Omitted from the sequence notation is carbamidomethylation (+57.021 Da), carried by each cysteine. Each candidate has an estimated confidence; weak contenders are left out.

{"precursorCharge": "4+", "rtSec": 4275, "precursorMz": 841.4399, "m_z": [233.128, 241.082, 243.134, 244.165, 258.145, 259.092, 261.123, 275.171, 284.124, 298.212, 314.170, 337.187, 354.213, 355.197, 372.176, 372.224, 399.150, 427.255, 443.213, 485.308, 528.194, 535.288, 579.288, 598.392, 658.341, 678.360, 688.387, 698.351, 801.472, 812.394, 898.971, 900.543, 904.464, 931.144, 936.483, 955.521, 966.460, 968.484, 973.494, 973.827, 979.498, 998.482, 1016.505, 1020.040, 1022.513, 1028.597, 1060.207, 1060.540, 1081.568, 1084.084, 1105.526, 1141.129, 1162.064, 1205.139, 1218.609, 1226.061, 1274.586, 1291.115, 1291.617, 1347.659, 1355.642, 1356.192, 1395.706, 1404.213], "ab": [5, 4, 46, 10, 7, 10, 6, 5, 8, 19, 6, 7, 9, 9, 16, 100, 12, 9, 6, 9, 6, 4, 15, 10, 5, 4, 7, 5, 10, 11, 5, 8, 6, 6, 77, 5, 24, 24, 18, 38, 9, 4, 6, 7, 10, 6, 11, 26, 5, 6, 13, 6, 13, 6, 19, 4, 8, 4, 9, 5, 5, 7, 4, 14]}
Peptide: AILEEPGEDELKELAEEELRNLEDILPQK (confidence 99%)
Molecular formula: C146H240N36O54
Calculated mass: 3361.7141 Da
Precursor mass error: +4.9 ppm
Explained intensity: 59%
Protein: Peptide chain release factor 1 (prfA, B5Y8S6)
Position in protein: 65-93
Residues the ladder does not order: A1-I2, P6-D9, E10-L11, A15-D24, Q28-K29
Fragment ions: 241.082 int. EE-H2O, 243.134 int. LE, 258.145 y2-NH3, 259.092 int. EE, 275.171 y2, 284.124 int. EPG, 298.212 b3, 314.170 int. ELA, 354.213 y3-H2O, 355.197 y3-NH3, 372.176 int. LEE, 372.224 y3, 399.150 int. PGED, 427.255 b4, 443.213 int. ELAE, 485.308 y4, 528.194 int. PGEDE, 598.392 y5, 898.971 y15 2+, 936.483 y24 3+, 955.521 y16 2+, 979.498 y25 3+, 1020.040 y17 2+, 1022.513 y26 3+, 1060.207 y27 3+, 1060.540 y27 3+ isotope, 1084.084 y18 2+, 1205.139 y20 2+, 1395.706 y24-NH3 2+, 1404.213 y24 2+

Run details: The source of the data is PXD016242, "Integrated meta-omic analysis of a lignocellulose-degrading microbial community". Sample details: organism: SEM1b microbial consortium (Ruminiclostridium thermocellum, Coprothermobacter proteolyticus, Methanothermobacter thermautotrophicus and others); material: cells from culture; medium: spruce cellulose medium; time: 23 h. Digestion protease: trypsin. Fragment spectra were generated by HCD and measured on Q Exactive.